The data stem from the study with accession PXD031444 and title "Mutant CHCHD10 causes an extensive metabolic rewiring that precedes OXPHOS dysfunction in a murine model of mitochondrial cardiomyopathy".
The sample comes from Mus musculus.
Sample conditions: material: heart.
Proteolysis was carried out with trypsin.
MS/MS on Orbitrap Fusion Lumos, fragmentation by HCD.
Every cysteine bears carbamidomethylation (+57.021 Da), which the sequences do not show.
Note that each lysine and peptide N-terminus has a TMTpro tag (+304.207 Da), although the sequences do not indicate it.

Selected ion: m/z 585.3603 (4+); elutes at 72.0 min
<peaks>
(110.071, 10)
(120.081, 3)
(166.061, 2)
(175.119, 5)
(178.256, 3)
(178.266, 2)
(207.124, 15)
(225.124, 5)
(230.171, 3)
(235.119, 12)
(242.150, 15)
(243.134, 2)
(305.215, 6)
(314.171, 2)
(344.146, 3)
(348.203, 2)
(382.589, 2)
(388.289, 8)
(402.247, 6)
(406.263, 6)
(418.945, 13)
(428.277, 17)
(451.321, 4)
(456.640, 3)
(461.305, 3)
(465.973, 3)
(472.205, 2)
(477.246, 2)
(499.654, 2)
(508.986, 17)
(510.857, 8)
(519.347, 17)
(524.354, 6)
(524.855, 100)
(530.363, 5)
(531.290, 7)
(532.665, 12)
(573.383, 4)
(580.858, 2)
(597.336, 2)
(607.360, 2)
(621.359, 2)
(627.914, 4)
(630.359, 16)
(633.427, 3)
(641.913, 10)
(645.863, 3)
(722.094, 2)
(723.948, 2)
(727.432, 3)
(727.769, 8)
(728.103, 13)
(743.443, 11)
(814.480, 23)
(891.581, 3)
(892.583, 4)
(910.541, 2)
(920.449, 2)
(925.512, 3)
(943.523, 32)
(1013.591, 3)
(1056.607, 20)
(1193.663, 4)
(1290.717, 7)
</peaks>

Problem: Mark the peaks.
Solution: [(175.119, "y1"), (402.247, "y3"), (531.290, "y4"), (630.359, "y5"), (743.443, "y6"), (814.480, "y7"), (943.523, "y8"), (1056.607, "y9"), (1193.663, "y10"), (597.336, "y10^2+"), (1290.717, "y11"), (645.863, "y11^2+"), (910.541, "y13^2+"), (607.360, "y13^3+"), (406.263, "b1"), (519.347, "b2"), (524.855, "b4^2+"), (573.383, "b5^2+"), (641.913, "b6^2+"), (428.277, "b6^3+"), (465.973, "b7^3+"), (508.986, "b8^3+"), (532.665, "b9^3+"), (925.512, "y8-18"), (580.858, "prec-18^4+"), (207.124, "internal PH-28"), (225.124, "internal LE-18"), (235.119, "internal PH"), (243.134, "internal LE"), (314.171, "internal LEA"), (348.203, "internal PHL"), (477.246, "internal PHLE"), (530.363, "internal PK"), (110.071, "immonium H"), (305.215, "whole tag")]

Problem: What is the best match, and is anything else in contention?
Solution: TLPKPHLEAIVENLR
Match probability: 99%
Other possibilities: none in contention

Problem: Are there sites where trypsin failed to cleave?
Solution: No, none.

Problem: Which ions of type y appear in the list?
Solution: y1, y3, y4, y5, y6, y7, y8, y9, y10, y11 and y13.

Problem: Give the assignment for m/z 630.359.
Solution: Ion y5 is the peak at m/z 630.359: the last 5 residues (VENLR), charge 1+.